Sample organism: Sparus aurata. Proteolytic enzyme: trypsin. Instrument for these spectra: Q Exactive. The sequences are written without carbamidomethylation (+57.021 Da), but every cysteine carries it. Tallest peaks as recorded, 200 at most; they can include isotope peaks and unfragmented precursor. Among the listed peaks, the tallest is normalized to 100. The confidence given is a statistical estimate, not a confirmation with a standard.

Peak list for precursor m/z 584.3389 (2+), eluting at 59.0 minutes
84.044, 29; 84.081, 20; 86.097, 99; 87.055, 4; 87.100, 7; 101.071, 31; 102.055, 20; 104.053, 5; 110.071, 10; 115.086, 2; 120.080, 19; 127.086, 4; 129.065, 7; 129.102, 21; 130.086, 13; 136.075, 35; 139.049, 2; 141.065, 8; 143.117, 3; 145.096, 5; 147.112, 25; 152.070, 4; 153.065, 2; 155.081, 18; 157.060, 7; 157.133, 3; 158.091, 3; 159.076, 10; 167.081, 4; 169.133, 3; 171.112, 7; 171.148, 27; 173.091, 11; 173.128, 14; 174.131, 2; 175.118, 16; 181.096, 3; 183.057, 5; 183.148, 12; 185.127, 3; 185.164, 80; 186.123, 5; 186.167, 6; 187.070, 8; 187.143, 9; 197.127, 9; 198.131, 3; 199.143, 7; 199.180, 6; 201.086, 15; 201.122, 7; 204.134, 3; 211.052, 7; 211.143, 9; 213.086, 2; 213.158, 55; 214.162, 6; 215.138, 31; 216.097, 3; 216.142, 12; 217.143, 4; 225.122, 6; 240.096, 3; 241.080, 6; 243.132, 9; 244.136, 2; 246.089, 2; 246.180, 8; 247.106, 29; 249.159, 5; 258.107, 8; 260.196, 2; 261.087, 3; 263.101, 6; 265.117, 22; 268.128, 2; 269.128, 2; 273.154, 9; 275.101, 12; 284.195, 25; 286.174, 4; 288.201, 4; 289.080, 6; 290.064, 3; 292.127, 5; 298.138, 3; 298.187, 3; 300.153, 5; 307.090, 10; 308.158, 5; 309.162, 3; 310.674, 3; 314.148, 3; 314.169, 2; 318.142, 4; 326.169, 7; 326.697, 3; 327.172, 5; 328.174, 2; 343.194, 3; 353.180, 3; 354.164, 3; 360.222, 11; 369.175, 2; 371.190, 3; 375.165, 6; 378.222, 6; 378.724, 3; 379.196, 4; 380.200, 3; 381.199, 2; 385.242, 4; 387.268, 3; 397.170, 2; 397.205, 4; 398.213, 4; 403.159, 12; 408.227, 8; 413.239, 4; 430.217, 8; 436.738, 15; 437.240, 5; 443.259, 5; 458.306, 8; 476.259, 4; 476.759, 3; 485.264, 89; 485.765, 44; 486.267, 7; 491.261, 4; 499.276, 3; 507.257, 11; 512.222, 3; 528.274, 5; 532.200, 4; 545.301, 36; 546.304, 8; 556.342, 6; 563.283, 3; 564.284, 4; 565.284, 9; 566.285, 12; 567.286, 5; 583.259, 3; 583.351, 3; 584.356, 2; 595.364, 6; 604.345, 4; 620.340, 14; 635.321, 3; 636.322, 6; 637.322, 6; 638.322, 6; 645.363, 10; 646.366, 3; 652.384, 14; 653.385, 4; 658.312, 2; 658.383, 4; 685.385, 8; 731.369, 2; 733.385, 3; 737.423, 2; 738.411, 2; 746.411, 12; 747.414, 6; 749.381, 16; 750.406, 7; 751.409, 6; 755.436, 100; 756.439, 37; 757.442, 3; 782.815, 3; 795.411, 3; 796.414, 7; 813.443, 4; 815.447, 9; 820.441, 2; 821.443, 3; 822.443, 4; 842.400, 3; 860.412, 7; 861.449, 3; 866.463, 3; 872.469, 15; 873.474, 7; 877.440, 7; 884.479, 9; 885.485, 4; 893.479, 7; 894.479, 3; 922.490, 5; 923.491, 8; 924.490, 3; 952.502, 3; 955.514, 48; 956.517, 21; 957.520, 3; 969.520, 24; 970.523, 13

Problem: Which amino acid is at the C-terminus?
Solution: Arginine, symbol R.

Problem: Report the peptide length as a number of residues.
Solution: Residue count: 11.

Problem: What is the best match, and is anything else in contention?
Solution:
1) LVAEPLPSSVR, 95%

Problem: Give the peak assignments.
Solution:
y1 175.12
y5 545.30
y5^2 273.15
y6 658.38
y7 755.44
y7^2 378.22
y8 884.48
y9 955.51
b2 213.16
b3 284.20
b4 413.24
y1-NH3 158.09
y5-NH3 528.27
y7-H2O 737.42
y7-NH3 738.41
y8-H2O 866.46
a2 185.16
a4 385.24
internal AEP 298.14
internal VAE 300.15
internal PSSV 371.19
internal VAEP 397.21
internal EPLP 437.24
E-H2O immonium 84.04
L/I immonium 86.10
E immonium 102.06
L/I immonium isotope 87.10
a2 isotope 186.17
b2 isotope 214.16
y7^2 isotope 378.72
y5 isotope 546.30
y7 isotope 756.44
y7 2nd isotope 757.44
y8 isotope 885.49
y9 isotope 956.52
y9 2nd isotope 957.52
Probable second peptide in the scan: EYQELM(ox)NVK [z=2] - y1 147.11, y2 246.18, y3 360.22, y4 507.26, y5 620.34, y6 749.38, y7 877.44